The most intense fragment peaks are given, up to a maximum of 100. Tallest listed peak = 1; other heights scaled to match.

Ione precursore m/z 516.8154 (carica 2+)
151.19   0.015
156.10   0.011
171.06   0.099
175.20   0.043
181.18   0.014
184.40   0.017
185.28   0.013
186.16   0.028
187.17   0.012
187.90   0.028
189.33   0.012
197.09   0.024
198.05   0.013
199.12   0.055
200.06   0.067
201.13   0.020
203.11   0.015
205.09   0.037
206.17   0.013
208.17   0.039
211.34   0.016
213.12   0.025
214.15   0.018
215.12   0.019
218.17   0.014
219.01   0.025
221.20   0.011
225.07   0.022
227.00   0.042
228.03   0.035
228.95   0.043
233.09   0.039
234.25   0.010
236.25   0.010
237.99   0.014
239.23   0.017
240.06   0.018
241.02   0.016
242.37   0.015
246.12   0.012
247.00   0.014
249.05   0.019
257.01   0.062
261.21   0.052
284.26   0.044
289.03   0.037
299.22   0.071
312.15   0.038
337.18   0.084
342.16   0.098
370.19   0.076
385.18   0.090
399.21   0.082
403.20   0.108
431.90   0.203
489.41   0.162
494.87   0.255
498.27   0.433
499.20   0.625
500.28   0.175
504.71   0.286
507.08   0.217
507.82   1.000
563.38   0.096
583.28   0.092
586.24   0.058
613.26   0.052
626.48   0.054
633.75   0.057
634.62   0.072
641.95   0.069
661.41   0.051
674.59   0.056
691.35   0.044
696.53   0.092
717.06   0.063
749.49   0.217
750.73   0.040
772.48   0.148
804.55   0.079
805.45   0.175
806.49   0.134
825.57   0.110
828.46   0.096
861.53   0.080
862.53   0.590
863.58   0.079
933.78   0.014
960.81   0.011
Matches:
- AVLDALLEGK[Label:2H(4)]	firm
Modifications: a SILAC label on K10
Theoretical neutral mass: 1031.6165 Da
Mass error: -0.2 ppm
Intensity explained: 36%
Precursor neutral mass: 1031.616 Da
Assignments:
y2+	208.17
y3+	337.18
y5+	563.38
y7+	749.49
y8+	862.53
y8++	431.90
b2+	171.06
b3+	284.26
b4+	399.21
b6+	583.28
b7+	696.53
b8+	825.57
p-H2O++	507.82
y8+ M+1	863.58

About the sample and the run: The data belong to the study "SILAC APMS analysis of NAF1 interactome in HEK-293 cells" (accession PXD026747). Origin (species): Homo sapiens. Recorded for this sample: strain: Flp-In T-REx 293; material: cells; time: 3 h induction. The proteins were cleaved with trypsin. Source instrument: LTQ Orbitrap Elite. MS2 resolution: low (0.5 m/z tolerance).